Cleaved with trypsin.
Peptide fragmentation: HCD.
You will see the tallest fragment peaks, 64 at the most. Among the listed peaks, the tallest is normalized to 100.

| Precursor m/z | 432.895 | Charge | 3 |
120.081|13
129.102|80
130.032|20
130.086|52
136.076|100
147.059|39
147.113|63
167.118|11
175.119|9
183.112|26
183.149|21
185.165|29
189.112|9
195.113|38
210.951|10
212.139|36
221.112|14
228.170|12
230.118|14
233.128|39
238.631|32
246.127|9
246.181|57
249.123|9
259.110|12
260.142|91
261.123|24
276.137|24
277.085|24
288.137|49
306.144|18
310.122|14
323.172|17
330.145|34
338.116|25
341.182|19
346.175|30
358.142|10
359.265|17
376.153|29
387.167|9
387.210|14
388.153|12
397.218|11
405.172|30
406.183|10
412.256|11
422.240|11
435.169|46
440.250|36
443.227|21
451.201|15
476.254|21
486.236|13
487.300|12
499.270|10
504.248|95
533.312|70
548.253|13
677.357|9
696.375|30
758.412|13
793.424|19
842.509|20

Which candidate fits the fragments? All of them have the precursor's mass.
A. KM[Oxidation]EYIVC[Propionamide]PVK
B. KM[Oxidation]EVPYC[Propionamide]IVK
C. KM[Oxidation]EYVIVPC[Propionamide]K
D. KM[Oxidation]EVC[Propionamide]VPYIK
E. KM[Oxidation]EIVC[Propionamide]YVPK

B

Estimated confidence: 0.90
Peaks accounted for:
* 147.113 = y1
* 246.181 = y2
* 359.265 = y3
* 533.312 = y4
* 696.375 = y5
* 793.424 = y6
* 397.218 = y6^2
* 341.182 = y8^3
* 276.137 = b2
* 504.248 = b4
* 129.102 = y1-18
* 130.086 = y1-17
* 228.170 = y2-18
* 212.139 = b2-64
* 259.110 = b2-17
* 387.167 = b3-18
* 388.153 = b3-17
* 440.250 = b4-64
* 486.236 = b4-18
* 476.254 = a4
* 358.142 = int M[Oxidation]EV-18
* 376.153 = int M[Oxidation]EV
* 435.169 = int PYC[Propionamide]
* 451.201 = int YC[Propionamide]I
* 548.253 = int PYC[Propionamide]I
* 136.076 = Imm-Y